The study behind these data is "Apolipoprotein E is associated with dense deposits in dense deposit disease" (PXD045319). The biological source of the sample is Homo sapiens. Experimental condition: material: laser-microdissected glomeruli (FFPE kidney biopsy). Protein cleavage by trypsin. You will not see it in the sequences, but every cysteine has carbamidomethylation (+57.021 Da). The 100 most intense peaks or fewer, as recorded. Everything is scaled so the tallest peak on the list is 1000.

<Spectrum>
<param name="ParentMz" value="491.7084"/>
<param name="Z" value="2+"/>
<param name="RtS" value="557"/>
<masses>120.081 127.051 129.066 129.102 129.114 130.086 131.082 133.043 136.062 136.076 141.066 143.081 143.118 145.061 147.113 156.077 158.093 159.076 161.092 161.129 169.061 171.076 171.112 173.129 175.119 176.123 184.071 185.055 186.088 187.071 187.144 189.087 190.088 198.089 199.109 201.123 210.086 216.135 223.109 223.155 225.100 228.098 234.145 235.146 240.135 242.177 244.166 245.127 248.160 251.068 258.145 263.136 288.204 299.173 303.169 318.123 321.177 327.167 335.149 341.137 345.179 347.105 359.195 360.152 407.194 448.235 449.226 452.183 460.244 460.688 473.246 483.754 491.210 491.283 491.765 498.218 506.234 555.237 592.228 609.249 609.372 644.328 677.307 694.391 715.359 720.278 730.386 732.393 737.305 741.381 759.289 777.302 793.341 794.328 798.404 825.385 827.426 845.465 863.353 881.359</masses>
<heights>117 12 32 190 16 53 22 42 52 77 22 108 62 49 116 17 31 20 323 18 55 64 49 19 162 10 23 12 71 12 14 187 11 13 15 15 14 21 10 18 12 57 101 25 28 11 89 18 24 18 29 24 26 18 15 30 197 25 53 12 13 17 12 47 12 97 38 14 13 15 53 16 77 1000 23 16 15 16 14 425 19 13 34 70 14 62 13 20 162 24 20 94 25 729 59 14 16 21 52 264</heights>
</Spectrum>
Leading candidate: unassigned
Measured neutral mass: 981.402 Da